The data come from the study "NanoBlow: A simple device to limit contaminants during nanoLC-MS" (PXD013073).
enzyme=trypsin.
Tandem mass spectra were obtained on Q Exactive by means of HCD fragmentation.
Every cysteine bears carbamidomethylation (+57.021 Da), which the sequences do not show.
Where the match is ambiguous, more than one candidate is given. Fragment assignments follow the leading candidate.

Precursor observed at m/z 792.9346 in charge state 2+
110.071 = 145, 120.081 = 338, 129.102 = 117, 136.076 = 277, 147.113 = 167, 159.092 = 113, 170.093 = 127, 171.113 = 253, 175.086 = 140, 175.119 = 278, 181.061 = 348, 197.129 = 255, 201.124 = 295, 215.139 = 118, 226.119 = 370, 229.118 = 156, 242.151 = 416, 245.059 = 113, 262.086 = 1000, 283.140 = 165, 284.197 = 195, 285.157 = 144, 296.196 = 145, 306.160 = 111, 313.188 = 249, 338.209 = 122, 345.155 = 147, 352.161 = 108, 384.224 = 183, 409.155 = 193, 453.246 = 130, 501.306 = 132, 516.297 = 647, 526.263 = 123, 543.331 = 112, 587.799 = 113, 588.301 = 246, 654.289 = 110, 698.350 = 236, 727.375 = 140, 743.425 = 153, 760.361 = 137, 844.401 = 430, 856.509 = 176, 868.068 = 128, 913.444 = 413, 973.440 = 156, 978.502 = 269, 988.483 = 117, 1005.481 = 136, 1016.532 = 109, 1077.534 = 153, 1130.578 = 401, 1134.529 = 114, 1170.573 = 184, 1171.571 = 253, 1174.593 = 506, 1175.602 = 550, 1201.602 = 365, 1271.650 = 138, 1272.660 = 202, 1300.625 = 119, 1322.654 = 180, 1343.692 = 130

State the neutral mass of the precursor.
Using (m/z − 1.00728) × 2, the mass is 1583.855 Da.

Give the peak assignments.
516.30 -> y4, 242.15 -> b3, 1130.58 -> y9, 175.12 -> y1, 313.19 -> b4, 1272.66 -> y11, 384.22 -> b5, 856.51 -> y7, 743.43 -> y6, 1343.69 -> y12, 306.16 -> y2, 1016.53 -> y8

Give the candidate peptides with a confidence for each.
AAVAAANCINIPLMR (prob. 99%)

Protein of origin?
Sideroflexin-1 (Sfxn1, Q99JR1), residues 183 to 197; the same sequence is also encoded elsewhere (other genes: 1).

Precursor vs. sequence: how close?
We calculate m/z 792.9211, so the error is +17.1 ppm.

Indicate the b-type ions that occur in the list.
b3, b4 and b5.